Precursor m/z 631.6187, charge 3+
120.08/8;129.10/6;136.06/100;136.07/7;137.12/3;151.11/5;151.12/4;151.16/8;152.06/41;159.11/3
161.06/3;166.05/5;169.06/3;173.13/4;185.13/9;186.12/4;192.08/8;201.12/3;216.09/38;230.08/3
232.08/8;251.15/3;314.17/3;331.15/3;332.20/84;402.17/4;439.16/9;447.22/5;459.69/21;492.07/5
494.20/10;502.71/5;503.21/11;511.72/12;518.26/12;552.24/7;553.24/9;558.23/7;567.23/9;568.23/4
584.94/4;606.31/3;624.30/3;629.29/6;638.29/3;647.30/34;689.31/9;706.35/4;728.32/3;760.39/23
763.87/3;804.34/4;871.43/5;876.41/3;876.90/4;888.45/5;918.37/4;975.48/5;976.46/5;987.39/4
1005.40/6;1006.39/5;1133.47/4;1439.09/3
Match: [+42.0106]-SGDHLHNDSQIEADFR[+10.0083] (99%)
Elemental formula: C72[13C]6H115N21[15N]4O30 | Error: +1.0 ppm | Explained intensity: 49% | Protein: DNA topoisomerase 1 (TOP1, P11387) | Organism: Homo sapiens | Neutral mass: 1891.834 Da | Residues whose order the peaks leave open: S1-H4
Fragment ions: Imm-F = 120.08; b2-H2O = 169.06; y1 = 185.13; int ND = 230.08; int HL = 251.15; int IEA = 314.17; y2 = 332.20; b7++ = 402.17; b4 = 439.16; y3 = 447.22; b8++ = 459.69; b9-H2O++ = 494.20; b9++ = 503.21; y4 = 518.26; b5 = 552.24; b10-H2O++ = 558.23; b10++ = 567.23; y5-H2O = 629.29; y5 = 647.30; b6 = 689.31; y6 = 760.39; y7-NH3 = 871.43; y7 = 888.45; b8 = 918.37; y8 = 975.48; b9-H2O = 987.39; b9 = 1005.40; b9 M+1 = 1006.39; b10 = 1133.47

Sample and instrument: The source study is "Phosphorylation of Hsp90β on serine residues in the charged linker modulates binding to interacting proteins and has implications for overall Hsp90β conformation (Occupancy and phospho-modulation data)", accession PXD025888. Origin (species): Homo sapiens. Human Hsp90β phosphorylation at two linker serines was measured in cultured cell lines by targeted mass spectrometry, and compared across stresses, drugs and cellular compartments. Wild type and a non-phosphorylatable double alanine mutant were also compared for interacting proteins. Acquisition instrument: Orbitrap Fusion.